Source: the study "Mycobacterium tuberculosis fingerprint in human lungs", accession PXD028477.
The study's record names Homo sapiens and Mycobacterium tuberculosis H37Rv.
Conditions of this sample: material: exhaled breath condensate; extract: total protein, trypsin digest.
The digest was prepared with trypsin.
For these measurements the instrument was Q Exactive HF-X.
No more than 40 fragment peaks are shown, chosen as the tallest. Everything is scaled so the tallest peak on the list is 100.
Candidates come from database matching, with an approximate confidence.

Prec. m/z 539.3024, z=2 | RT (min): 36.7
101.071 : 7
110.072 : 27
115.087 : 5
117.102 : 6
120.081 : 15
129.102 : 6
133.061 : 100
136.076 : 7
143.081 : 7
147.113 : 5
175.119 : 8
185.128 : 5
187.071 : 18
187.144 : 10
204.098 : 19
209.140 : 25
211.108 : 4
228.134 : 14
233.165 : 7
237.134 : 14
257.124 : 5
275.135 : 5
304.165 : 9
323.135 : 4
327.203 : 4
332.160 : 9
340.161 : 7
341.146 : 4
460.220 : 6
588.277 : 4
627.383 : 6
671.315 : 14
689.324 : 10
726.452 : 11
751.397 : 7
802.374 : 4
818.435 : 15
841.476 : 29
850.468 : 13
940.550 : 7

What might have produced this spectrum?
1. HVDVPELLR (0.90)

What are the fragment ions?
m/z 110.072: immonium H
m/z 175.119: y1
m/z 209.140: a2
m/z 237.134: b2
m/z 627.383: y5
m/z 726.452: y6
m/z 841.476: y7
m/z 940.550: y8

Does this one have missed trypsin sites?
Missed cleavages: none.

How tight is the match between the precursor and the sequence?
The calculated value is m/z 539.3062, and the resulting error is -7.0 ppm.

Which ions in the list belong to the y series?
y1, y5, y6, y7 and y8.

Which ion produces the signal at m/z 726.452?
m/z 726.452 represents y6, namely the last 6 residues (VPELLR), charge 1+.